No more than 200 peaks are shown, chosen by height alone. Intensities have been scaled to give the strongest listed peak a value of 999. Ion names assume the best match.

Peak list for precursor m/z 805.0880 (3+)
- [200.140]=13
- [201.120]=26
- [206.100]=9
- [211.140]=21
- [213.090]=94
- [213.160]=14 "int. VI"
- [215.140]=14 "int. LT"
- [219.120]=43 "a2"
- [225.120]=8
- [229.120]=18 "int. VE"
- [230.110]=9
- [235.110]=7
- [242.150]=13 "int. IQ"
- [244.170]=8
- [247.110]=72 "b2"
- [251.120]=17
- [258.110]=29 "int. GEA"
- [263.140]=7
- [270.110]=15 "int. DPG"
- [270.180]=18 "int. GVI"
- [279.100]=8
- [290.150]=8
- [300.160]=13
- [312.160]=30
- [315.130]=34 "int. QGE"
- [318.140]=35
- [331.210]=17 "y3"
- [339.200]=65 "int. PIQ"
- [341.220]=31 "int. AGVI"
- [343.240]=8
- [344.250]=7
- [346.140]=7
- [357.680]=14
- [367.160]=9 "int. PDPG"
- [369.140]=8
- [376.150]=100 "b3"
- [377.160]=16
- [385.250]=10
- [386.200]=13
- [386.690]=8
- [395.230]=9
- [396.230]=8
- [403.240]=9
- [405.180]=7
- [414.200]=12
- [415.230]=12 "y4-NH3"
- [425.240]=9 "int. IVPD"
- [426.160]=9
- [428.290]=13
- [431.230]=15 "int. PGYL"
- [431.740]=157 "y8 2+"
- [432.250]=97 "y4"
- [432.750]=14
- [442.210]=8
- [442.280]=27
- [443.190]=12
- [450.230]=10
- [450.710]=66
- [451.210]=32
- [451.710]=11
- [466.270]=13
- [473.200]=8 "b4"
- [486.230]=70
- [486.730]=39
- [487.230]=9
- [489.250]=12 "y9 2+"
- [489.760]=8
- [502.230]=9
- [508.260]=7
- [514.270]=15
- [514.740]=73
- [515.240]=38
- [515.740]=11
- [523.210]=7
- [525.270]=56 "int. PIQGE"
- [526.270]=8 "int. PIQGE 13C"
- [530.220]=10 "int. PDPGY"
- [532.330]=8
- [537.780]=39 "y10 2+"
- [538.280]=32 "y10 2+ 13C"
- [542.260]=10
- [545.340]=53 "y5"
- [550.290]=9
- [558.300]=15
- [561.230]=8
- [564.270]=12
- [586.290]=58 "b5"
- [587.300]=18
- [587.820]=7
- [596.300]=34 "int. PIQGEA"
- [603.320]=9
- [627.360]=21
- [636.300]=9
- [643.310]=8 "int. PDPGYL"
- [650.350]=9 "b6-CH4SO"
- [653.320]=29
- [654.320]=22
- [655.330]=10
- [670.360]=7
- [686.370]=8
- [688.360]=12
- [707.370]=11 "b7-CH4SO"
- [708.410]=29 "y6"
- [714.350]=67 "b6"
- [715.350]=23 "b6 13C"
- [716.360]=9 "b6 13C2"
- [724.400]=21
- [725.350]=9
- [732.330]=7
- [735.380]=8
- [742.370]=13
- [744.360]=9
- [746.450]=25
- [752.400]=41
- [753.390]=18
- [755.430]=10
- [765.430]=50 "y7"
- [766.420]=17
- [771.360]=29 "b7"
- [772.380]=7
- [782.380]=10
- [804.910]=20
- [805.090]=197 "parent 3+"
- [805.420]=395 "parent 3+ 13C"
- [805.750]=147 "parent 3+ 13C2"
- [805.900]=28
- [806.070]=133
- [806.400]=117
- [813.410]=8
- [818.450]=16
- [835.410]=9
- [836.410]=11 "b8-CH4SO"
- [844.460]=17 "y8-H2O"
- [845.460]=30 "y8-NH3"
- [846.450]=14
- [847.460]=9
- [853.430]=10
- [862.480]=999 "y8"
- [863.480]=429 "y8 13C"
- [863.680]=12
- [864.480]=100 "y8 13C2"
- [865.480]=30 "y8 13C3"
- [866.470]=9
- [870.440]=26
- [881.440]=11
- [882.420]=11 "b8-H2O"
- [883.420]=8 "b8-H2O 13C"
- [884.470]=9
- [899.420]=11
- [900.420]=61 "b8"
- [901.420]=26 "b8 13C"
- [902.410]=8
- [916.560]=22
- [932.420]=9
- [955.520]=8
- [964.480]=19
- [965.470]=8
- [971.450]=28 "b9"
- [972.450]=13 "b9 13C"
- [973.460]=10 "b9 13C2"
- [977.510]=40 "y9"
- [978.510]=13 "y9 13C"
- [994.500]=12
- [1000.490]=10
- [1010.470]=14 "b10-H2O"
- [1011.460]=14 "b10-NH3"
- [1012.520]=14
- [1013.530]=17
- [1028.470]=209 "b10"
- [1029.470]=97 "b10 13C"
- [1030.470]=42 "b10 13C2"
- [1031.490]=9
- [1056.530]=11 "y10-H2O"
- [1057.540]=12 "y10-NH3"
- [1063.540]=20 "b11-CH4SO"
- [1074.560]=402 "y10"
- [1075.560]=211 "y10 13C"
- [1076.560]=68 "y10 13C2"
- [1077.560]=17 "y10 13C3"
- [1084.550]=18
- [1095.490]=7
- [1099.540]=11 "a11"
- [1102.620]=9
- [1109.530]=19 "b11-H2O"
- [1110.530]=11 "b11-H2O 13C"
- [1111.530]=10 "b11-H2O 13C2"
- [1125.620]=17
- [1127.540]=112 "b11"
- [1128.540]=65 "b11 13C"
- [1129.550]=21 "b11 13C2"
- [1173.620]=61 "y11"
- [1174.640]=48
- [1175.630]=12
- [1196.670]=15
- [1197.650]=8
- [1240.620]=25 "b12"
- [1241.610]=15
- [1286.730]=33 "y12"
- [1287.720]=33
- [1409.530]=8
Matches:
* M(ox)VEPIQGEAGVIVPDPGYLTGVR 0.99
Elemental formula: C107H173N27O34S | Theoretical neutral mass: 2412.2359 Da | Explained intensity: 72% | Cleavages seen: 19 of 22 | Termini: one end was not made by the enzyme

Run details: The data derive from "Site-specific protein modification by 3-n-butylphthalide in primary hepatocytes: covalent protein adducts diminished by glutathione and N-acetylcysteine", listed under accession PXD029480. This sample is of Rattus norvegicus origin. The study compares the hepatotoxicity of 3-n-butylphthalide and its major metabolites in primary human and rat hepatocytes, and maps covalent protein adducts formed by the reactive metabolite 3-OH-NBP. It also tests whether glutathione or N-acetylcysteine reduces these adducts. The single deposited run appears to be a control sample from rat hepatocytes. Digestion was done with trypsin. Instrument for these spectra: Q Exactive HF-X.